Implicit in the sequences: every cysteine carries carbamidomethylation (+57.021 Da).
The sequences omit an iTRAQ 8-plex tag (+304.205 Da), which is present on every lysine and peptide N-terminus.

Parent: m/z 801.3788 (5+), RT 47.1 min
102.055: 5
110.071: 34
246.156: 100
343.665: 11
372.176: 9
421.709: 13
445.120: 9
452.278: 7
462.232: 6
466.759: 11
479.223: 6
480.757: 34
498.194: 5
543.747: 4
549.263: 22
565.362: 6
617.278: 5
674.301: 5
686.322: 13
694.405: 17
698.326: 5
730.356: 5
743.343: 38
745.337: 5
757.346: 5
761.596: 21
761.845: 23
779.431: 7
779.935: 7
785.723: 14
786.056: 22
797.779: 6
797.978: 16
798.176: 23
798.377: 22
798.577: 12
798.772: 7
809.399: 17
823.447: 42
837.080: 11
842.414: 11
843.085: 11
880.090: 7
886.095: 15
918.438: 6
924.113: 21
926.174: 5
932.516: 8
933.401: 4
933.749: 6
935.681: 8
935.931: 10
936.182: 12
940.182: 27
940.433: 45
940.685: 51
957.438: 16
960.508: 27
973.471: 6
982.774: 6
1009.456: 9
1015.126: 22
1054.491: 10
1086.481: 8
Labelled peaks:
y2 +AR 246.156
y4 +TD 462.232
y5 +S 549.263
y6 +H 686.322
y6²⁺ 343.665
y7 +G 743.343
y7²⁺ 372.176
y8 +V 842.414
y8²⁺ 421.709
y9 +D 957.438
y9²⁺ 479.223
y10 +E 1086.481
y10²⁺ 543.747
y11²⁺ +F 617.278
y12²⁺ +N 674.301
y28³⁺ 982.774
y29³⁺ +P 1015.126
b1 +F 452.278
b2 +L 565.362
b3 +E 694.405
b4 +E 823.447
b5 +H 960.508
b5²⁺ 480.757
b19³⁺ 785.723
b20³⁺ +A 809.399
b21³⁺ +T 843.085
b22³⁺ +E 886.095
b23³⁺ +N 924.113
b26³⁺ +FED 1054.491
a5 932.516
precursor-H2O⁵⁺ 797.779
precursor-NH3⁵⁺ 797.978
imm(E) 102.055
imm(H) 110.071
b19³⁺ iso1 786.056
precursor-NH3⁵⁺ iso1 798.176
precursor-NH3⁵⁺ iso2 798.377
precursor-NH3⁵⁺ iso3 798.577
Matches:
  FLEEHPGGEEVLREQAGGDATENFEDVGHSTDAR: 0.99
Modified residues: only the fixed ones
Formula: C162[13C]7H256N49[15N]O63
Calculated monoisotopic mass: 4001.8570 Da
Matched intensity: 68%
Cleavages seen: 19 of 33
Precursor neutral mass: 4001.858 Da

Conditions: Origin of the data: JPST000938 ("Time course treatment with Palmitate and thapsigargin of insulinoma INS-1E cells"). Sample from Rattus rattus. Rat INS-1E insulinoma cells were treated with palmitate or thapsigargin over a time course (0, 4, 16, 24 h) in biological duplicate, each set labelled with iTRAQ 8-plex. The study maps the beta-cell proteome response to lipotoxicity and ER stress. Recorded for this sample: material: INS-1E insulinoma cells; strain: INS-1E. Enzymatic digestion was performed using trypsin. Instrument and fragmentation method: LTQ Orbitrap Velos, HCD.